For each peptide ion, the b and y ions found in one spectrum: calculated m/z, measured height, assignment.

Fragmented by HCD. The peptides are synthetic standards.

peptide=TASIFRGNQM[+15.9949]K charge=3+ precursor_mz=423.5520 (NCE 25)
147.113 [0.02] (y1)
173.092 [0.20] (b2)
260.124 [0.01] (b3)
294.148 [0.02] (y2)
424.225 [0.01] (b8++)
448.724 [0.11] (y7++)
505.266 [0.09] (y8++)
548.782 [1.00] (y9++)
584.301 [0.23] (y10++)
896.441 [0.01] (y7)

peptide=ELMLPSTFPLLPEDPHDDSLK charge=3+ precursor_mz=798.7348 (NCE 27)
147.113 [0.03] (y1)
243.134 [0.59] (b2)
347.229 [0.04] (y3)
374.174 [0.74] (b3)
406.201 [0.10] (y7++)
462.256 [0.06] (y4)
487.258 [0.12] (b4)
576.762 [0.27] (y10++)
633.304 [0.07] (y11++)
738.372 [0.26] (y13++)
811.394 [0.34] (y7)
811.907 [0.11] (y14++)
862.430 [0.03] (y15++)
905.947 [0.02] (y16++)
919.459 [0.04] (b8)
926.421 [0.04] (y8)
954.473 [1.00] (y17++)
1011.015 [0.13] (y18++)
1055.464 [0.03] (y9)
1076.535 [0.05] (y19++)
1129.596 [0.03] (b10)
1152.517 [0.82] (y10)
1265.601 [0.06] (y11)
1378.685 [0.03] (y12)
1475.738 [0.29] (y13)

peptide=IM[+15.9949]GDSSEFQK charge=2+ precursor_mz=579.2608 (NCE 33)
147.113 [0.28] (y1)
261.127 [0.21] (b2)
275.171 [0.17] (y2)
318.148 [0.04] (b3)
422.240 [0.34] (y3)
433.175 [0.04] (b4)
522.719 [0.09] (y9++)
551.282 [0.09] (y4)
638.314 [0.13] (y5)
725.346 [0.35] (y6)
736.282 [0.03] (b7)
840.373 [0.12] (y7)
897.395 [1.00] (y8)
1044.430 [0.26] (y9)

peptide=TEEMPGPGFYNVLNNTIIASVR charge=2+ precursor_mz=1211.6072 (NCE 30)
175.119 [0.06] (y1)
231.098 [0.17] (b2)
274.187 [0.03] (y2)
360.140 [0.29] (b3)
361.219 [0.09] (y3)
432.257 [0.13] (y4)
491.181 [0.04] (b4)
545.341 [0.13] (y5)
658.425 [0.04] (y6)
759.472 [0.04] (y7)
873.515 [0.08] (y8)
889.483 [0.14] (y16++)
917.994 [0.04] (y17++)
946.398 [0.03] (b9)
966.521 [1.00] (y18++)
987.558 [0.15] (y9)
1032.041 [0.06] (y19++)
1100.642 [0.22] (y10)
1109.461 [0.03] (b10)
1199.711 [0.08] (y11)
1313.754 [0.14] (y12)
1476.817 [0.10] (y13)
1623.885 [0.03] (y14)
1777.960 [0.03] (y16)
1932.034 [0.04] (y18)

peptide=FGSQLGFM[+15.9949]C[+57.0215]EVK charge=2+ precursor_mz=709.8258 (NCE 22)
147.113 [0.09] (y1)
205.097 [0.05] (b2)
246.181 [0.05] (y2)
292.129 [0.03] (b3)
375.224 [0.02] (y3)
420.188 [0.14] (b4)
500.236 [0.03] (y8++)
533.272 [0.26] (b5)
535.254 [0.06] (y4)
564.265 [0.10] (y9++)
590.293 [0.04] (b6)
607.781 [0.17] (y10++)
636.292 [0.06] (y11++)
682.290 [0.13] (y5)
737.362 [0.03] (b7)
829.358 [0.13] (y6)
884.397 [0.02] (b8)
886.380 [1.00] (y7)
999.464 [0.39] (y8)
1127.522 [0.04] (y9)
1173.470 [0.05] (b10)
1214.554 [0.02] (y10)
1271.576 [0.03] (y11)
1272.539 [0.07] (b11)